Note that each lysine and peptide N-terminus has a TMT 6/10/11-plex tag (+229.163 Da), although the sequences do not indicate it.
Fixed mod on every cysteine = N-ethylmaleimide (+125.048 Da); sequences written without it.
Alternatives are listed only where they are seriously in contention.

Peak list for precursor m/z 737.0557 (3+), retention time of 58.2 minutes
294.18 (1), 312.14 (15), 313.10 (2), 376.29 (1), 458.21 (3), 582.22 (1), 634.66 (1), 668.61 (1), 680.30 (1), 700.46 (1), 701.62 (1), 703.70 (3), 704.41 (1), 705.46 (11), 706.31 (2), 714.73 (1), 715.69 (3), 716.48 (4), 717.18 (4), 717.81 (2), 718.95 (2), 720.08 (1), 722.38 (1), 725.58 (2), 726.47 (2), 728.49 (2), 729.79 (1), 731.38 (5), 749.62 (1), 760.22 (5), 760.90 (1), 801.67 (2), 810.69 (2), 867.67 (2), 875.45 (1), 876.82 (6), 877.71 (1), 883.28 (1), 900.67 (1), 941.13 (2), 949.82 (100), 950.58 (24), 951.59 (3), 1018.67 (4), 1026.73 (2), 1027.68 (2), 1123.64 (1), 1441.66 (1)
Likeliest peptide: VEVRPMMYVALTYDHR
ID confidence: 90%
Formula: C96[13C]4H158N25[15N]O26S2
Calculated mass: 2208.1387 Da
Matched intensity: 57%
Source protein: Dihydrolipoyllysine-residue succinyltransferase component of 2-oxoglutarate dehydrogenase complex, mitochondrial (Dlst, Q9D2G2)
Protein's organism: Mus musculus
Neutral mass: 2208.145 Da
Fragment matches:
294.18 1 ?
312.14 15 y2
313.10 2 ?
376.29 1 ?
458.21 3 b2
582.22 1 ?
634.66 1 ?
668.61 1 ?
680.30 1 ?
700.46 1 ?
701.62 1 ?
703.70 3 b10²⁺
704.41 1 ?
705.46 11 ?
706.31 2 ?
714.73 1 ?
715.69 3 ?
716.48 4 ?
717.18 4 ?
717.81 2 ?
718.95 2 ?
720.08 1 ?
722.38 1 ?
725.58 2 ?
726.47 2 ?
728.49 2 ?
729.79 1 ?
731.38 5 parent-H2O³⁺
749.62 1 ?
760.22 5 b11²⁺
760.90 1 ?
801.67 2 ?
810.69 2 ?
867.67 2 ?
875.45 1 ?
876.82 6 y14²⁺
877.71 1 ?
883.28 1 ?
900.67 1 ?
941.13 2 ?
949.82 100 b14²⁺
950.58 24 ?
951.59 3 ?
1018.67 4 ?
1026.73 2 ?
1027.68 2 ?
1123.64 1 ?
1441.66 1 ?

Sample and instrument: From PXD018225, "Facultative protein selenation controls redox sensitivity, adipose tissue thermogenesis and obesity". Sample from Mus musculus. Digestion: trypsin. Setup: LTQ Orbitrap Velos, CID. The fragment scans are low resolution (about ±0.5 m/z).